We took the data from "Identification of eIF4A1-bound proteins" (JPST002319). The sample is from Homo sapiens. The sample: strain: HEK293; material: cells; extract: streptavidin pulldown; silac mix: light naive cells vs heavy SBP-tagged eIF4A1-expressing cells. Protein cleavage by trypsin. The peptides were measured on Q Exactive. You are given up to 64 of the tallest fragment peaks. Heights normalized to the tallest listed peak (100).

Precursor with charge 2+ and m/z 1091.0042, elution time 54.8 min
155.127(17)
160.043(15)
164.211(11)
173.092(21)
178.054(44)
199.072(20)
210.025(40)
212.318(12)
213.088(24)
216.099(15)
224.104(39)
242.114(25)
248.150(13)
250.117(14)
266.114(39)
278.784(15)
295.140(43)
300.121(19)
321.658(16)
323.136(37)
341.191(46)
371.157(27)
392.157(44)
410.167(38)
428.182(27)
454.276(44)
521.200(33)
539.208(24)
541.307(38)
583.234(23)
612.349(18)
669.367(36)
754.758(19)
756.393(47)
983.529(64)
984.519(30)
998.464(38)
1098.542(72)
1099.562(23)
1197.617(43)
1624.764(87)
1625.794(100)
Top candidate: EGPGSEPDSQVDGGLSGASLGEK[Label:13C(6)15N(2)] - 0.99
Modifications: a heavy SILAC label on K23; Molecular formula: C82[13C]6H141N23[15N]2O39; Share of listed intensity explained: 61%; Backbone bonds with an ion: 12 of 22; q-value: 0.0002; Protein: Protein PRRC2B (PRRC2B, Q5JSZ5); Location: 1391-1413; Organism: Homo sapiens; Observed mass: 2179.994 Da; Order not fixed by the main ion series: E1-S5, P7-Q10, G13-L15, G21-E22
Identified fragments:
* 1624.76 = y17
* 1098.54 = y12
* 983.53 = y11
* 756.39 = y8
* 341.19 = y3
* 454.28 = y4
* 1197.62 = y13
* 266.11 = b3-18
* 224.10 = internal-PGS-18
* 541.31 = y5
* 410.17 = b5-18
* 323.14 = b4-18
* 669.37 = y7
* 371.16 = internal-PGSE
* 428.18 = b5
* 242.11 = internal-PGS
* 539.21 = b6-18
* 213.09 = internal-PD
* 583.23 = internal-PGSEPD
* 300.12 = internal-PDS
* 612.35 = y6
* 155.13 = y1
* 216.10 = internal-SQ